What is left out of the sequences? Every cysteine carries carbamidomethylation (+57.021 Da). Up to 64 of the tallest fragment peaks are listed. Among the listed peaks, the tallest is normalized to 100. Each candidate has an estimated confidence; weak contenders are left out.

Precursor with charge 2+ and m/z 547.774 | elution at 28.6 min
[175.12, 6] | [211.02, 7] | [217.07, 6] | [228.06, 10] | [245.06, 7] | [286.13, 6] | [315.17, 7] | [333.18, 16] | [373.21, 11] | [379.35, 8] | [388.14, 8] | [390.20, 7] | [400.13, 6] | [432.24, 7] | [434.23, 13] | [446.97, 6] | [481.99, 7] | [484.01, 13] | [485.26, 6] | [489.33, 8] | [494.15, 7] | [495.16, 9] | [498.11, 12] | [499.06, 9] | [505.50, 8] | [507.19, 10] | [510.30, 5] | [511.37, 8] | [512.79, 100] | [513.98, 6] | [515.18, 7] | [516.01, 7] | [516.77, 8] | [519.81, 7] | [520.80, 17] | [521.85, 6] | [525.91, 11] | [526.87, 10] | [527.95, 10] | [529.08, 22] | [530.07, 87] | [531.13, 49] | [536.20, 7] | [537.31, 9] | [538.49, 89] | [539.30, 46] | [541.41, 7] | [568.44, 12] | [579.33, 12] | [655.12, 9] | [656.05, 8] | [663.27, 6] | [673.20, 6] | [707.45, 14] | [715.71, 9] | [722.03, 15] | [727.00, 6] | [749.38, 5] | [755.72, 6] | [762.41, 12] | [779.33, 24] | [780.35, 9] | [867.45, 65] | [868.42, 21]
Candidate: VQCQFVTGR (prob. 99%)
Modified residues: only the fixed ones
Monoisotopic mass: 1093.5339 Da
Matched intensity: 29%
Bond coverage: 6 of 8
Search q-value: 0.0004
Observed mass: 1093.533 Da
Fragment annotation:
[175.12, 6] <y1> | [211.02, 7] <none> | [217.07, 6] <none> | [228.06, 10] <b2> | [245.06, 7] <none> | [286.13, 6] <none> | [315.17, 7] <y3-H2O> | [333.18, 16] <y3> | [373.21, 11] <none> | [379.35, 8] <none> | [388.14, 8] <b3> | [390.20, 7] <none> | [400.13, 6] <none> | [432.24, 7] <y4> | [434.23, 13] <y7^2+> | [446.97, 6] <none> | [481.99, 7] <none> | [484.01, 13] <none> | [485.26, 6] <none> | [489.33, 8] <none> | [494.15, 7] <none> | [495.16, 9] <none> | [498.11, 12] <none> | [499.06, 9] <none> | [505.50, 8] <none> | [507.19, 10] <none> | [510.30, 5] <none> | [511.37, 8] <none> | [512.79, 100] <none> | [513.98, 6] <none> | [515.18, 7] <none> | [516.01, 7] <none> | [516.77, 8] <none> | [519.81, 7] <none> | [520.80, 17] <none> | [521.85, 6] <none> | [525.91, 11] <none> | [526.87, 10] <none> | [527.95, 10] <none> | [529.08, 22] <none> | [530.07, 87] <none> | [531.13, 49] <none> | [536.20, 7] <none> | [537.31, 9] <none> | [538.49, 89] <precursor-H2O^2+> | [539.30, 46] <none> | [541.41, 7] <none> | [568.44, 12] <none> | [579.33, 12] <y5> | [655.12, 9] <none> | [656.05, 8] <none> | [663.27, 6] <b5> | [673.20, 6] <none> | [707.45, 14] <y6> | [715.71, 9] <none> | [722.03, 15] <none> | [727.00, 6] <none> | [749.38, 5] <none> | [755.72, 6] <none> | [762.41, 12] <b6> | [779.33, 24] <none> | [780.35, 9] <none> | [867.45, 65] <y7> | [868.42, 21] <y7 isotope>

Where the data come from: Enzyme: trypsin. Precursor fragmentation: CID. Expect fragment mass errors of up to 0.5 m/z.